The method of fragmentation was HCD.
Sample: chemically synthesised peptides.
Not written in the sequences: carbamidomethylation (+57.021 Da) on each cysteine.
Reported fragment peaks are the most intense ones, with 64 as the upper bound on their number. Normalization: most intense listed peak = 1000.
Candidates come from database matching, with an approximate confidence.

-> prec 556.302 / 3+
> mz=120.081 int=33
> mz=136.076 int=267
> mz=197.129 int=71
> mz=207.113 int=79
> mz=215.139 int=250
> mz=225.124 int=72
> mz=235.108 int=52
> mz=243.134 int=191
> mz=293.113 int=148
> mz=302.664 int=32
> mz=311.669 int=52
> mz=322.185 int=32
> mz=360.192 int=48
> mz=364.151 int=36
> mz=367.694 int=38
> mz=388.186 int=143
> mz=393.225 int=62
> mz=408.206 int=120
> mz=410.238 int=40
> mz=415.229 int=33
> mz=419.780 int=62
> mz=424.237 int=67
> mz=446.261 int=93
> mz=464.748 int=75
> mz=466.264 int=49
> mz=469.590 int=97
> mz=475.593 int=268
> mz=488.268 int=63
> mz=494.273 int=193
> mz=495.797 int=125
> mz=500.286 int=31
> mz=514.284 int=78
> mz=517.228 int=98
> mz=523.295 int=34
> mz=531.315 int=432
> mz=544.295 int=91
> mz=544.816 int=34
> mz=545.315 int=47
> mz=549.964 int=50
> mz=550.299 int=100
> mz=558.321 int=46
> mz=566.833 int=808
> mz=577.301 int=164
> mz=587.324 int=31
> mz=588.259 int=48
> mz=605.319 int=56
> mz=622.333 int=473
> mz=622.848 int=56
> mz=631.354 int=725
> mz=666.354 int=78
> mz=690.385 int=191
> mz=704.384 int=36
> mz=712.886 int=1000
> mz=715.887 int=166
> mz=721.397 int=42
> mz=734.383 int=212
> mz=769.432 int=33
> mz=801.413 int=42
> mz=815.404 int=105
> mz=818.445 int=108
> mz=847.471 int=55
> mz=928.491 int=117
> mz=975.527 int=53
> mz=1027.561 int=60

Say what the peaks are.
322.185: y2
393.225: y3
494.273: y4
622.333: y5
311.669: y5^2
721.397: y6
495.797: y8^2
531.315: y9^2
566.833: y10^2
631.354: y11^2
712.886: y12^2
475.593: y12^3
769.432: y13^2
243.134: b2
302.664: y5-H2O^2
558.321: y10-NH3^2
622.848: y11-NH3^2
225.124: b2-H2O
388.186: b3-H2O
517.228: b4-H2O
815.404: b7-H2O
408.206: b7-H2O^2
928.491: b8-H2O
464.748: b8-H2O^2
1027.561: b9-H2O
514.284: b9-H2O^2
215.139: a2
550.299: p-H2O^3
293.113: int(YE)
364.151: int(YEA)
120.081: F immonium
136.076: Y immonium

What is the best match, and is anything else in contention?
- ELYEAARLVQTAFR | high